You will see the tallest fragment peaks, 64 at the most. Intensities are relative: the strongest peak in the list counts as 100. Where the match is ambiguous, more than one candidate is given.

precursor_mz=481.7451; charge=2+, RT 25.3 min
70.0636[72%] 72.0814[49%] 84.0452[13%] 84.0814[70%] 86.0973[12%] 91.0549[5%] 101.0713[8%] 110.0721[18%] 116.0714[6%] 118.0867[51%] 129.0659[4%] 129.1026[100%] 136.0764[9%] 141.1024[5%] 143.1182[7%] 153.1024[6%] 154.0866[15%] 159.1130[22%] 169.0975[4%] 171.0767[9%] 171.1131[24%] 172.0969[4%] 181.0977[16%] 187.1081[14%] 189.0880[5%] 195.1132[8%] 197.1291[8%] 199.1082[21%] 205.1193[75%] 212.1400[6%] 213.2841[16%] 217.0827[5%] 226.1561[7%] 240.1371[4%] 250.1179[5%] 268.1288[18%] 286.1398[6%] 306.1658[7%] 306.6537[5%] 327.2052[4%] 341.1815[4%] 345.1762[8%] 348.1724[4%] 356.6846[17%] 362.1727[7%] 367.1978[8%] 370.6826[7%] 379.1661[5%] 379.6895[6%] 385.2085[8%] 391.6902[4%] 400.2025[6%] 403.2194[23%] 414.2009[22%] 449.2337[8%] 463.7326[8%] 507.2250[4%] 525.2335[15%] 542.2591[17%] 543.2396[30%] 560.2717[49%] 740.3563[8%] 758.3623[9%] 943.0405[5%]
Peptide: KTDSQPTSV
Assignment confidence: firm, 99%
Elemental formula: C39H67N11O17 | Monoisotopic mass: 961.4716 Da | Precursor mass error: +4.2 ppm | Cleavages seen: 5 of 8 | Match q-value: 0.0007 | Organism: Homo sapiens
Peak identities: y1 118.0867; y2 205.1193; y3 306.1658; y4 403.2194; b3 345.1762; b5 560.2717; b7 758.3623; b7²⁺ 379.6895; y2-H2O 187.1081; y4-H2O 385.2085; b2-H2O 212.1400; b4-H2O 414.2009; b5-H2O 542.2591; b5-NH3 543.2396; b7-H2O 740.3563; b7-H2O²⁺ 370.6826; internal TS-H2O 171.0767; internal PT-CO 171.1131; internal PT-H2O 181.0977; internal TS 189.0880; internal PT 199.1082; internal TD 217.0827; internal PTS-H2O 268.1288; internal PTS 286.1398; immonium P 70.0636; immonium V 72.0814; immonium Q-NH3 84.0452; immonium K-NH3 84.0814; immonium Q 101.0713

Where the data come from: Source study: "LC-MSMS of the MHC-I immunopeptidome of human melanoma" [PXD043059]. Taxon: Homo sapiens. Conditions of this sample: extract: MHC class I immunoprecipitated peptides. The peptides were not produced by a protease digestion step. Note that the instrument was orbitrap.